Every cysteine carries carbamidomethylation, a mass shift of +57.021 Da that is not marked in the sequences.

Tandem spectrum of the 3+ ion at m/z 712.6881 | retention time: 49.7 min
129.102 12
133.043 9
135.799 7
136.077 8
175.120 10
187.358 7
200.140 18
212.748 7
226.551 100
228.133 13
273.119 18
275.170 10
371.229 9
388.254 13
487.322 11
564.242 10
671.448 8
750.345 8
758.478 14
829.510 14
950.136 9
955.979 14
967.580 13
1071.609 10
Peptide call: SGQYGAAGVCNGGGAASAIVIQK, probable, 90%
Mods: only the fixed ones
Elemental formula: C89H146N28O31S
Theoretical neutral mass: 2135.0430 Da
Mass error: -0.2 ppm
Matched intensity: 45%
Cleavages seen: 9 of 22
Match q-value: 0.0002
Order not shown by the fragments: S1-Q3, Y4-A6, A7-N11, G12-A15, A18-I19, Q22-K23
Fragment matches:
129.102 12 y1-H2O
133.043 9 imm C(cam)
135.799 7 none
136.077 8 imm Y
175.120 10 none
187.358 7 none
200.140 18 none
212.748 7 none
226.551 100 none
228.133 13 internal AGV
273.119 18 b3
275.170 10 y2
371.229 9 y3-NH3
388.254 13 y3
487.322 11 y4
564.242 10 b6
671.448 8 y6
750.345 8 none
758.478 14 y7
829.510 14 y8
950.136 9 none
955.979 14 none
967.580 13 none
1071.609 10 y12

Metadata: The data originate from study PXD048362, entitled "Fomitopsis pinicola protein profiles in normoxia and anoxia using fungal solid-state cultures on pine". In terms of species, the sample is from Fomitopsis pinicola. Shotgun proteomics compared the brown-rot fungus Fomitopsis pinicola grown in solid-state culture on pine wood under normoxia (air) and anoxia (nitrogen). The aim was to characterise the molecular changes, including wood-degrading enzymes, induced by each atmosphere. Protease for the digest: trypsin. Instrument | Orbitrap Exploris 480.